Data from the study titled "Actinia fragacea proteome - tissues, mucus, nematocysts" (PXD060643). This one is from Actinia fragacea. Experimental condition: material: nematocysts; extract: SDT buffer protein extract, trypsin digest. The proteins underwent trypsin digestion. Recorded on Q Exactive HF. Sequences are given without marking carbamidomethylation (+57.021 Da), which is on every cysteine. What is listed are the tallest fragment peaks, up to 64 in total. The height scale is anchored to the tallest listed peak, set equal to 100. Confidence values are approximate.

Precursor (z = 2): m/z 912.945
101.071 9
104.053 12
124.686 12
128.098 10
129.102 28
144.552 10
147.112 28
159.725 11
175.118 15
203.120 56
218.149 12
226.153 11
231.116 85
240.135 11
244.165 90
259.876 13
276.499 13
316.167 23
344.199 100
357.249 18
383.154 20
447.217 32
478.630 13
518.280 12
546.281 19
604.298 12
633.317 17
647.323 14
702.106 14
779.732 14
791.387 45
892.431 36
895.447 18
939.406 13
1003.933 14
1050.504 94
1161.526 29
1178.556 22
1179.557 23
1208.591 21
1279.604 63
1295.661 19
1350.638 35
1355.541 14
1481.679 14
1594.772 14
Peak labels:
| m/z | ion |
|---|---|
| 147.112 | y1 +K |
| 218.149 | y2 +A |
| 447.217 | y4 +ND |
| 633.317 | y6 +SV |
| 791.387 | y8 +GT |
| 892.431 | y9 +T |
| 1050.504 | y11 +GT |
| 1178.556 | y12 +Q |
| 1350.638 | y14 +AT |
| 1481.679 | y15 +M |
| 1594.772 | y16 +L |
| 231.116 | b2 +MV |
| 344.199 | b3 +L |
| 546.281 | b5 +MA |
| 647.323 | b6 +T |
| 1279.604 | b13 |
| 129.102 | y1-H2O |
| 1161.526 | y12-NH3 |
| 203.120 | a2 |
| 518.280 | a5 |
| 316.167 | internal LMA |
| 101.071 | Imm-Q |
| 104.053 | Imm-M |
| 1179.557 | y12 M+1 |
Matches: {"MVLMATQGTTGTSVNDAK": 0.99}
Backbone bonds with an ion: 13 of 17
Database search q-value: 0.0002
Source protein: Catenin alpha-2-like (LOC116299831, A0A6P8IB19)
Residues: 912-929
Neutral mass: 1823.875 Da
Residues whose order the peaks leave open: M1-V2, G8-T9, G11-T12, N15-D16